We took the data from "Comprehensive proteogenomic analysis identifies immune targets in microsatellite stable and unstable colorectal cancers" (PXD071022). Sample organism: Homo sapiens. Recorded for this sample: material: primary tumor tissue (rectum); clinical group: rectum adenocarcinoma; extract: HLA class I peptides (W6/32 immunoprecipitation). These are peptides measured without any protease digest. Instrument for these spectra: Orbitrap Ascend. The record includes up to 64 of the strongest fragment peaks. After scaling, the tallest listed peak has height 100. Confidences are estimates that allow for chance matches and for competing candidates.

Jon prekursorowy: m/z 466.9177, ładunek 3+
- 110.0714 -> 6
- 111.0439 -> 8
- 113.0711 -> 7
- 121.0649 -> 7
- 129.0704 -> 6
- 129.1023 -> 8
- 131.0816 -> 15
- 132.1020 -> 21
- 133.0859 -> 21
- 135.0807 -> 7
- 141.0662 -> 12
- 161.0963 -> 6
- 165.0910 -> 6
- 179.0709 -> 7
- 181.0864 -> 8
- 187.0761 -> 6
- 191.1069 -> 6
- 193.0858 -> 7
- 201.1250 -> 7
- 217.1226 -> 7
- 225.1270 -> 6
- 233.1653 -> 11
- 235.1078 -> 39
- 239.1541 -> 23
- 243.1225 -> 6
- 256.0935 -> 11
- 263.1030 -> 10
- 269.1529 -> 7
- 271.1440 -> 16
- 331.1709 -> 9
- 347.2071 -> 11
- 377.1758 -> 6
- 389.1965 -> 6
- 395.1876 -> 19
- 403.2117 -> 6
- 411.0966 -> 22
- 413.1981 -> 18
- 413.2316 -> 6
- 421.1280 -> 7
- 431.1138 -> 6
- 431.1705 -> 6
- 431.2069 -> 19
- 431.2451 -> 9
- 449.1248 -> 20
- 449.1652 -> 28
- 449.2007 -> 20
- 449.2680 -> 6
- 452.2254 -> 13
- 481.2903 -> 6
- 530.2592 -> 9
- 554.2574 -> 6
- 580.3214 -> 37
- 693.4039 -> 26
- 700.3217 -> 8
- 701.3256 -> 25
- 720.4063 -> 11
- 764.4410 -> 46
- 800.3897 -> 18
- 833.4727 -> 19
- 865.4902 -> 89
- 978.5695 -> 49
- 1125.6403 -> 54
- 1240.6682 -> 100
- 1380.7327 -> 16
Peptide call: GTDFLTAIKNRY [secure, 99%]
Modified residues: none; Molecular formula: C63H99N17O19; Calculated monoisotopic mass: 1397.7303 Da; Mass error: +0.7 ppm; Matched intensity: 48%; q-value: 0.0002; Protein: Tubulin-specific chaperone E (TBCE, Q15813); Residues: 78-89; Neutral mass: 1397.731 Da; Order taken from the database: G1-T2, N10-Y12
Explained peaks: 452.2254 is y3 +NRY, 580.3214 is y4 +K, 693.4039 is y5 +I, 347.2071 is y5++, 764.4410 is y6 +A, 865.4902 is y7 +T, 978.5695 is y8 +L, 1125.6403 is y9 +F, 1240.6682 is y10 +D, 141.0662 is b2-H2O, 256.0935 is b3-H2O, 131.0816 is a2, 235.1078 is int DF-CO, 263.1030 is int DF